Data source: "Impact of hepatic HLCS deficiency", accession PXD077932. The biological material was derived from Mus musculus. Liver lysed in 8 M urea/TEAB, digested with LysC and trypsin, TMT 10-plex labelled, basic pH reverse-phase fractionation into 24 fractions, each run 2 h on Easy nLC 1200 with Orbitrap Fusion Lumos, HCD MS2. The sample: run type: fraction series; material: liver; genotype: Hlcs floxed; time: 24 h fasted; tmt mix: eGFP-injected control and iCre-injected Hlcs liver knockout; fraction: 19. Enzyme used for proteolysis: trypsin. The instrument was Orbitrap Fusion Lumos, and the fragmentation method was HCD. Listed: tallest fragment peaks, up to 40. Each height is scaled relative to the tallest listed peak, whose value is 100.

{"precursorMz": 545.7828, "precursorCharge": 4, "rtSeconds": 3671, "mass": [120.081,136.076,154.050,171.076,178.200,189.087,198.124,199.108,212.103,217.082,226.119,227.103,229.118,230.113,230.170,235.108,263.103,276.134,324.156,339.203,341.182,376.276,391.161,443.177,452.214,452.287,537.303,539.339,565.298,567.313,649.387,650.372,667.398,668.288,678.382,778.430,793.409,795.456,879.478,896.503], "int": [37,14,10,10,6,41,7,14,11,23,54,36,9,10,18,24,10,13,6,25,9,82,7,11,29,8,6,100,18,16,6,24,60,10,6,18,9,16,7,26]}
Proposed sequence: SEPEPQILDFQTQQYK[TMT6plex]
Probability correct: 99%
Mods: a TMT 6/10/11-plex tag on K16; Calculated monoisotopic mass: 2179.1000 Da; Cleavages seen: 8 of 15; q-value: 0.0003; Measured neutral mass: 2179.102 Da
What each peak is:
120.081  Imm-F
136.076  Imm-Y
189.087  a2
198.124  internal-PQ-CO
199.108  internal-EP-CO
212.103  internal-QT-H2O
217.082  b2
226.119  internal-PQ
227.103  internal-EP
229.118  internal-LD
230.113  internal-QT
230.170  intact tag
235.108  internal-DF-CO
263.103  internal-DF
276.134  internal-FQ
324.156  internal-PEP
339.203  internal-PQI
376.276  y1
391.161  internal-DFQ
443.177  b4
452.214  internal-PEPQ
452.287  internal-PQIL
539.339  y2
565.298  internal-PEPQI
567.313  internal-PQILD
649.387  y3-H2O
650.372  y3-NH3
667.398  y3
668.288  b6
678.382  internal-PEPQIL
778.430  y4-NH3
795.456  y4
879.478  y5-NH3
896.503  y5